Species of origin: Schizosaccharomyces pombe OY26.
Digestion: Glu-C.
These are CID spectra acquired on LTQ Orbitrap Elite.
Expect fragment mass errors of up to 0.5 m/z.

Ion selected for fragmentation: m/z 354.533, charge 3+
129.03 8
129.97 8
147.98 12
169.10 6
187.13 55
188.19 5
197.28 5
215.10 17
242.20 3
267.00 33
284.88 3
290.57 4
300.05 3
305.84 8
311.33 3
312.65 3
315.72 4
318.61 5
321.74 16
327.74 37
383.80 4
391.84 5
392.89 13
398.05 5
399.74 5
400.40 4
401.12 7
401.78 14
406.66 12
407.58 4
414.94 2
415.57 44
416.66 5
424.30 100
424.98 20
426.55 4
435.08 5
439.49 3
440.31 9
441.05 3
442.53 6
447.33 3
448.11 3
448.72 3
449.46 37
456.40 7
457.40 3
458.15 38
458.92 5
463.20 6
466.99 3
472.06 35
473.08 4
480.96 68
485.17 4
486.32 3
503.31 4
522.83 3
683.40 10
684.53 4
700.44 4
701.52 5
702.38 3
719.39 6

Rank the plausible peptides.
TIKSEKLNE
Posterior probability: 0.99
Close rivals: none

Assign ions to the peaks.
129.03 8 none
129.97 8 y1-H2O
147.98 12 y1
169.10 6 none
187.13 55 a2
188.19 5 none
197.28 5 none
215.10 17 b2
242.20 3 none
267.00 33 none
284.88 3 none
290.57 4 none
300.05 3 none
305.84 8 none
311.33 3 none
312.65 3 none
315.72 4 none
318.61 5 none
321.74 16 none
327.74 37 none
383.80 4 none
391.84 5 none
392.89 13 none
398.05 5 none
399.74 5 none
400.40 4 none
401.12 7 none
401.78 14 none
406.66 12 none
407.58 4 none
414.94 2 none
415.57 44 none
416.66 5 none
424.30 100 y7^2
424.98 20 none
426.55 4 none
435.08 5 none
439.49 3 none
440.31 9 none
441.05 3 none
442.53 6 none
447.33 3 none
448.11 3 none
448.72 3 none
449.46 37 none
456.40 7 none
457.40 3 none
458.15 38 b8^2
458.92 5 none
463.20 6 none
466.99 3 none
472.06 35 none
473.08 4 none
480.96 68 y8^2
485.17 4 none
486.32 3 none
503.31 4 y4
522.83 3 none
683.40 10 none
684.53 4 none
700.44 4 none
701.52 5 none
702.38 3 none
719.39 6 y6

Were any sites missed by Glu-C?
The chain stayed uncut after E5, which makes 1.

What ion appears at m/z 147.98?
The identity of the m/z 147.98 peak is y1: the last residue (E), charge 1+.

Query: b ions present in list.
b2 and b8.

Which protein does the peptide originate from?
Phosphoglycerate mutase (gpm1, P36623), residues 85 to 93.